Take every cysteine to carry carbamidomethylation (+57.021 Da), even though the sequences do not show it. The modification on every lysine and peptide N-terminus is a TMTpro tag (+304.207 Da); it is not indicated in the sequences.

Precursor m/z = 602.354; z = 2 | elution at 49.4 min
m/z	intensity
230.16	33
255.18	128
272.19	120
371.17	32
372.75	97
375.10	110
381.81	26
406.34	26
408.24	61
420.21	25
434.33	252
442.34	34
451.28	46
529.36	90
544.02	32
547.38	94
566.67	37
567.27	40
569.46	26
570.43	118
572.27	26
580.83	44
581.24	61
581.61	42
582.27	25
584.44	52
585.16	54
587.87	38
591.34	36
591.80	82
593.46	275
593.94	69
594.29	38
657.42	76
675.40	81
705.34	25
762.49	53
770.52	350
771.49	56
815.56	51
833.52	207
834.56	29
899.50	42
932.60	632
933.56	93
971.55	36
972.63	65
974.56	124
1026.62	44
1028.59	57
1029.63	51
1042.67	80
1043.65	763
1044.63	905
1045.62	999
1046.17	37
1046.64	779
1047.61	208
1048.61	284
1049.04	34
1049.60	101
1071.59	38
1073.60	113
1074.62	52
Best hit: ELQSAVPR
Probability: 99%
Modifications: only the fixed ones; Chemical formula: C46[13C]7H91N13[15N]2O16; Matched intensity: 30%; Protein match: Bystin (BYSL, Q13895); Residues: 420-427; Neutral mass: 1202.693 Da; Residues whose order the peaks leave open: none
Marked peaks:
y_2-NH3	255.18
y_2	272.19
y_3	371.17
a_1	406.34
b_1	434.33
y_4	442.34
y_5 or b_2-H2O	529.36
b_2	547.38
prec-H2O(2+)	593.46
b_3	675.40
b_4	762.49
y_7	770.52
y_7 iso1	771.49
b_5-H2O	815.56
b_5	833.52
b_5 iso1	834.56
b_6	932.60
b_6 iso1	933.56
b_7	1029.63

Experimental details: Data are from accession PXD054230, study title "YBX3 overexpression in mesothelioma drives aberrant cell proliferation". The sample was prepared from Homo sapiens. Experimental condition: material: cultured cells; extract: OOPS interface (RNA-bound proteins); mixed conditions: mesothelioma patient-derived cell lines 7T, 8T, 13T and healthy primary control cells. Protease for the digest: trypsin. Instrument = Orbitrap Fusion Lumos; fragmentation = CID. Fragment masses are of low resolution, good to about 0.5 m/z.